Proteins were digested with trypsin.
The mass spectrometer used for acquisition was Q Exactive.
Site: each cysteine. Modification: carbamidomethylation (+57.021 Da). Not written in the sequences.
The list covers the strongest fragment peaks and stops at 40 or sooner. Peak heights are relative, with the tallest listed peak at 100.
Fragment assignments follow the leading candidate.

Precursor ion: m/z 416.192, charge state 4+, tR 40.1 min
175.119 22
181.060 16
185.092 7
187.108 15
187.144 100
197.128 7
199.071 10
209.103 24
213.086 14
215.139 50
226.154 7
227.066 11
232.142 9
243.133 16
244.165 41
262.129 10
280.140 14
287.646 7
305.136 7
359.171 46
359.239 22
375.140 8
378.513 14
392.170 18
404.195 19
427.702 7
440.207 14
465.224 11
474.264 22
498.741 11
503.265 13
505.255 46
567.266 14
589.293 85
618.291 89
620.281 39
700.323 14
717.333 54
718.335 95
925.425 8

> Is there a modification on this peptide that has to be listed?
No, none.

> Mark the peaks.
175.119 → y1
227.066 → b2-18
232.142 → y2
280.140 → HAA internal
359.171 → y6^2
375.140 → y3-17
378.513 → y10^3
392.170 → y3
427.702 → y7^2
440.207 → y12^3
498.741 → y9^2
505.255 → y4
567.266 → y10^2
620.281 → y5
717.333 → y6
925.425 → y8

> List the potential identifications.
EDVGQHAAHPDLCGR - 99%
Likely interfering peptide: IEDDLAR, charge 2, m/z 416.21; its peaks: b2 243.133, y3 359.239, y4 474.264, y5 589.293, y6 718.335